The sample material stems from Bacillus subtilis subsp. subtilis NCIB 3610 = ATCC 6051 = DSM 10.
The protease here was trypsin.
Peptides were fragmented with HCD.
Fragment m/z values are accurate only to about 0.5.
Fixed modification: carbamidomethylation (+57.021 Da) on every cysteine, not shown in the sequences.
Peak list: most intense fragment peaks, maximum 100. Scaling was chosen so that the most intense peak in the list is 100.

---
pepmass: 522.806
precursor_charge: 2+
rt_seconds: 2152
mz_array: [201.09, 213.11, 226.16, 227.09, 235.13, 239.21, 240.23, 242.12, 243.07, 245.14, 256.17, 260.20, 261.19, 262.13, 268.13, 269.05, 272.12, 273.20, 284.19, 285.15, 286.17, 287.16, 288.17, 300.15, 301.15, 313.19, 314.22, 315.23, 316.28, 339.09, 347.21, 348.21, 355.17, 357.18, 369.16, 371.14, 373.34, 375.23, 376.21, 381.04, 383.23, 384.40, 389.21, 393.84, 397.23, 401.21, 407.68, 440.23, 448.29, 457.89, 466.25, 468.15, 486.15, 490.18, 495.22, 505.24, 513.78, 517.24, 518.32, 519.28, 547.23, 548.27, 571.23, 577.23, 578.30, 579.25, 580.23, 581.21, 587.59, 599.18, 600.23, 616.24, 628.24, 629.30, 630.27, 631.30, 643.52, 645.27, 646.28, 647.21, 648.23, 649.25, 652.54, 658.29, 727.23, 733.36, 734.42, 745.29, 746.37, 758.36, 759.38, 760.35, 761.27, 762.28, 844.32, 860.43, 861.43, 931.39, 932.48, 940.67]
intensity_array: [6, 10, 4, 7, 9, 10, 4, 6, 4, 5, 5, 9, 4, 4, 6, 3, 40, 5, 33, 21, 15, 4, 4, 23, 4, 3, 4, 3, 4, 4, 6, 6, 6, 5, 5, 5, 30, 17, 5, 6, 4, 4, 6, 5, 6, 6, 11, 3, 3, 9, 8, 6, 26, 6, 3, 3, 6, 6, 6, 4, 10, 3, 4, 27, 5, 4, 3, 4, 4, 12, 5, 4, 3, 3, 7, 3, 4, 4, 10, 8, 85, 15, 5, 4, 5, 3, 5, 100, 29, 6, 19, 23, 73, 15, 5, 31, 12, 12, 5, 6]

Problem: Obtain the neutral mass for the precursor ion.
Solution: 1043.597 Da, from (m/z − 1.00728) × 2.

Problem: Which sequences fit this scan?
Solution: ALVIASDISR (near certain)

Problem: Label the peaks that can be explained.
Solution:
* 256.17 = a(3)
* 262.13 = y(2)
* 284.19 = b(3)
* 357.18 = y(3)-H2O
* 375.23 = y(3)
* 376.21 = y(3)+i
* 397.23 = b(4)
* 490.18 = y(4)
* 577.23 = y(5)
* 578.30 = y(5)+i
* 630.27 = y(6)-H2O
* 648.23 = y(6)
* 649.25 = y(6)+i
* 761.27 = y(7)
* 762.28 = y(7)+i
* 860.43 = y(8)
* 861.43 = y(8)+i